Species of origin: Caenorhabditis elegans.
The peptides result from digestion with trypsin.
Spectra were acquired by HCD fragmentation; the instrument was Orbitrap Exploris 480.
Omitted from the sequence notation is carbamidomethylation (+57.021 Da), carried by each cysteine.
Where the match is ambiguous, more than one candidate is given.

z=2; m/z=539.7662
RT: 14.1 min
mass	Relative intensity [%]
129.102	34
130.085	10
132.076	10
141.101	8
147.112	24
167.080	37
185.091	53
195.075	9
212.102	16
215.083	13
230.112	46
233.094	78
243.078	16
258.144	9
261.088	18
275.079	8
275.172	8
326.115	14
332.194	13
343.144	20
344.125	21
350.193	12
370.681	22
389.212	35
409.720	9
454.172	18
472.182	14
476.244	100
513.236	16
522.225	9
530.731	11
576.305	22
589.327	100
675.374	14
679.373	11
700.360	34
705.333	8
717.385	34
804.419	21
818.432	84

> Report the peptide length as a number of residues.
It contains 10 residues.

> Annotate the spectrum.
147.112 y1 +K | 275.172 y2 +Q | 332.194 y3 +G | 389.212 y4 +G | 476.244 y5 +S | 589.327 y6 +L | 717.385 y7 +Q | 818.432 y8 +T | 409.720 y8²⁺ | 261.088 b2 +EM | 129.102 y1-H2O | 130.085 y1-NH3 | 258.144 y2-NH3 | 230.112 y5-NH3²⁺ | 700.360 y7-NH3 | 350.193 y7-H2O²⁺ | 243.078 b2-H2O | 344.125 b3-H2O | 472.182 b4-H2O | 233.094 a2

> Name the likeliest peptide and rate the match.
EMTQLSGGQK
How sure: 90%

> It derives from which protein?
Structural maintenance of chromosomes protein 3 (smc-3, B2FDA8), residues 1155 to 1164.

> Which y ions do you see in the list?
y1, y2, y3, y4, y5, y6, y7 and y8.